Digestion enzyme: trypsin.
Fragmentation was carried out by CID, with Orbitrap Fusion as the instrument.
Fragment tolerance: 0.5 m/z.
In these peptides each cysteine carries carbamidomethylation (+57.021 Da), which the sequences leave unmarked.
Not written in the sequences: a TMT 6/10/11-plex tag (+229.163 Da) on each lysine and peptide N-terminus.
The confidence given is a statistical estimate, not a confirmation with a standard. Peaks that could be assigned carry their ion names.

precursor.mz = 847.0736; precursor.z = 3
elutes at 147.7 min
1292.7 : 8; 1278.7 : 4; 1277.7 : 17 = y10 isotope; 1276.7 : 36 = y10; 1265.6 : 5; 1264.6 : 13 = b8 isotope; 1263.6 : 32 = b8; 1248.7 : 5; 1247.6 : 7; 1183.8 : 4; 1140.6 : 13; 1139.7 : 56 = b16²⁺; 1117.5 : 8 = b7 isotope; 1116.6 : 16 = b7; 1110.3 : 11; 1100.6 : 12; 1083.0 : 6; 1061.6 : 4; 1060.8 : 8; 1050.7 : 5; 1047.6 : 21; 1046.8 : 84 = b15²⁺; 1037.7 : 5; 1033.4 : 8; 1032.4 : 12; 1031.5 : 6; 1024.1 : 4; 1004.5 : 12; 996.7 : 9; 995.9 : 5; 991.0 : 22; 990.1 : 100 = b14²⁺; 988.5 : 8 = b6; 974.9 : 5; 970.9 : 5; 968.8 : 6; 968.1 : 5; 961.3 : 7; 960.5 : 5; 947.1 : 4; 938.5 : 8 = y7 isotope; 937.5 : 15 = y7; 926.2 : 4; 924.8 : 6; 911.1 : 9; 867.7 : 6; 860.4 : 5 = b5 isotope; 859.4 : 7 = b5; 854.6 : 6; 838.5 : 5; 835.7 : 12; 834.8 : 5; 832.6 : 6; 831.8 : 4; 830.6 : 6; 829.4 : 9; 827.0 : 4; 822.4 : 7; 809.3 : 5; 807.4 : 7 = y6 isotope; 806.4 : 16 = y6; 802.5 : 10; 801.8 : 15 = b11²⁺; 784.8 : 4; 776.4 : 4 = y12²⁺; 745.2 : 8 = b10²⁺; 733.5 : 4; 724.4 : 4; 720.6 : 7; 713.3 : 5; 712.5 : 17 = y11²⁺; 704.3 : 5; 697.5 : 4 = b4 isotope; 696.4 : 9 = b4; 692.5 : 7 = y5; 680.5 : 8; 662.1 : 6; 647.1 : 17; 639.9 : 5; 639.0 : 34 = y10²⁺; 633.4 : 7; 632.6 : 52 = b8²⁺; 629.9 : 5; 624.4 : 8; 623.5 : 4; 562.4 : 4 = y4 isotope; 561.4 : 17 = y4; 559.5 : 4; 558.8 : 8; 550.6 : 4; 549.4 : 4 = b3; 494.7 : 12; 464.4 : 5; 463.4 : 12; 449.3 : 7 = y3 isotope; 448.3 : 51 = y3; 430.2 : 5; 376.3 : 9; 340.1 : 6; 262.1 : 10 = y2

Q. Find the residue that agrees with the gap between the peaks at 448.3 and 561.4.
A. The gap amounts to 113.1; the matching residue is leucine or isoleucine (L/I) at residue mass 113.1.

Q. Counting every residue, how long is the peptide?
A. Residues: 18.

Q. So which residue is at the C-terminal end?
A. Residue: arginine (R).

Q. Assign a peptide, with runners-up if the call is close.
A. ATFM(+15.99)YEQFPELMNMLWSR [almost certain, 99%]

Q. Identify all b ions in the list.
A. b3, b4, b5, b6, b7, b8, b10, b11, b14, b15 and b16.

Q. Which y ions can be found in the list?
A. y2, y3, y4, y5, y6, y7, y10, y11 and y12.

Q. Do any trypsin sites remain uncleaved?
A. Missed sites: 0.